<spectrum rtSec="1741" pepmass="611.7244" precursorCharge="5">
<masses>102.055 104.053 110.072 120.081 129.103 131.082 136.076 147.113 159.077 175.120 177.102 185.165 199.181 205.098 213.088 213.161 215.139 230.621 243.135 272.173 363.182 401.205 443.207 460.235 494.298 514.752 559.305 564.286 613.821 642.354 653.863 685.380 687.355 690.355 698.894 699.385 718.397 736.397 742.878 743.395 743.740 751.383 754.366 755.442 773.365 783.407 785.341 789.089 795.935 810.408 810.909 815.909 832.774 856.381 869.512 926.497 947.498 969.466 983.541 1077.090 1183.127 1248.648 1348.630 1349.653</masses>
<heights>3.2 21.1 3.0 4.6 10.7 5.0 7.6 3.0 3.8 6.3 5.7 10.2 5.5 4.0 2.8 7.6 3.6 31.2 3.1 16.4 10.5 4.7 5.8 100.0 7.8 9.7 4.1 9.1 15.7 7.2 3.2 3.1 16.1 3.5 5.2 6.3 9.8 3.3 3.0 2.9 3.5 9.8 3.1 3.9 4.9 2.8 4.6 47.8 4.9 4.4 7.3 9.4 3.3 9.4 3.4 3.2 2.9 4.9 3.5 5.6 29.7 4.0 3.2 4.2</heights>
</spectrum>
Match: SALELNKINKGDILAAERTDPDMVPGMR (0.90)
Mods: none | Intensity explained: 58% | Cleavages seen: 12 of 27 | Protein: Phosphoenolpyruvate synthase (DVU_1833, Q72B07) | Location: 485-512 | Species: Nitratidesulfovibrio vulgaris | Residues the ladder does not order: S1-A2, L3-E4, L5-I8, N9-D12, A15-D20, P21-D22, G26-M27
What each peak is: 102.055 imm(E), 104.053 imm(M), 131.082 a_2, 159.077 b_2, 175.120 y_1, 213.088 int DP, 215.139 int LE-CO, 230.621 y_4²⁺, 243.135 int LE, 363.182 y_3, 401.205 b_4, 443.207 y_4-NH3, 460.235 y_4, 559.305 y_5, 642.354 b_12²⁺, 698.894 b_13²⁺, 718.397 b_20³⁺, 755.442 b_14²⁺, 773.365 y_14²⁺, 789.089 b_22³⁺, 832.774 b_23³⁺, 869.512 b_8, 1077.090 b_20²⁺, 1183.127 b_22²⁺, 1248.648 b_23²⁺

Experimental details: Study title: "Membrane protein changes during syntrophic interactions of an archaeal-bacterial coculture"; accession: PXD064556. The study's record names Nitratidesulfovibrio vulgaris str. Hildenborough and Methanococcus maripaludis S2. The sample: material: whole cells; medium: CCMA medium, anaerobic, 37 °C; time: stationary phase. Protein digestion was performed with trypsin. Acquisition: HCD on Orbitrap Exploris 480.